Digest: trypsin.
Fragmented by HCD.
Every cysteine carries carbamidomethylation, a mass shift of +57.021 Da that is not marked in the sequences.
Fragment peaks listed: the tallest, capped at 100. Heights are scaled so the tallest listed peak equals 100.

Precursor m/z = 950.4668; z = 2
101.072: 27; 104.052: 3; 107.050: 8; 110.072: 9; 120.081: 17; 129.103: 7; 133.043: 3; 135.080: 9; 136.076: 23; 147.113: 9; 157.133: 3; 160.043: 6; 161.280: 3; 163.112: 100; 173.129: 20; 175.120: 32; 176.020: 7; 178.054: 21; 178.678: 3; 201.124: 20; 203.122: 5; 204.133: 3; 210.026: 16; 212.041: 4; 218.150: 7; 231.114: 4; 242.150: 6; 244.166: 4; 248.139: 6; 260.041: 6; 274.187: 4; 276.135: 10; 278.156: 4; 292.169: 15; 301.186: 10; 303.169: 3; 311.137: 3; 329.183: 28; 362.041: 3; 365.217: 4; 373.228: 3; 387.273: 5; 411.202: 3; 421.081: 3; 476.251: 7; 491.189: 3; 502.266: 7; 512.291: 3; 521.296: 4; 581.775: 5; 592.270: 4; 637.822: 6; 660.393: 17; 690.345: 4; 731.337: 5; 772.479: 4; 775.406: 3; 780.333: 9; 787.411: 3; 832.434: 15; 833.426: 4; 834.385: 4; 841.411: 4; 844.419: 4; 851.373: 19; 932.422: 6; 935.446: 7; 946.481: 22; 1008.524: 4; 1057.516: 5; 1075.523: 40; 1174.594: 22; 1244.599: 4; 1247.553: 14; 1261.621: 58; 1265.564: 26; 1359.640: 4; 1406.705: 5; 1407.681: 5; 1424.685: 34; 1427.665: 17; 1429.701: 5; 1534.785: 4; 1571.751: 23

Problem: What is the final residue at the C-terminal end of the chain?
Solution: Arginine, R.

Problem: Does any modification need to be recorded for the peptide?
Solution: No modifications to list.

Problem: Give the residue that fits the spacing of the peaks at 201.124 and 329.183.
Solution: They sit 128.059 apart, and that matches glutamine (Q) (residue mass 128.059).

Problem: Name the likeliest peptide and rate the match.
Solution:
1. SLQFYSVENGDCLLVR [high]

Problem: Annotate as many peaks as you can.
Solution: 101.072 immonium Q | 120.081 immonium F | 133.043 immonium C(cam) | 136.076 immonium Y | 173.129 a2 | 175.120 y1 | 201.124 b2 | 242.150 LQ internal | 248.139 QF-CO internal | 274.187 y2 | 276.135 QF internal | 301.186 a3 | 329.183 b3 | 387.273 y3 | 476.251 b4 | 660.393 y5 | 775.406 y6 | 832.434 y7 | 841.411 y14-H2O 2+ | 946.481 y8 | 1057.516 y9-H2O | 1075.523 y9 | 1174.594 y10 | 1244.599 y11-NH3 | 1261.621 y11 | 1424.685 y12 | 1571.751 y13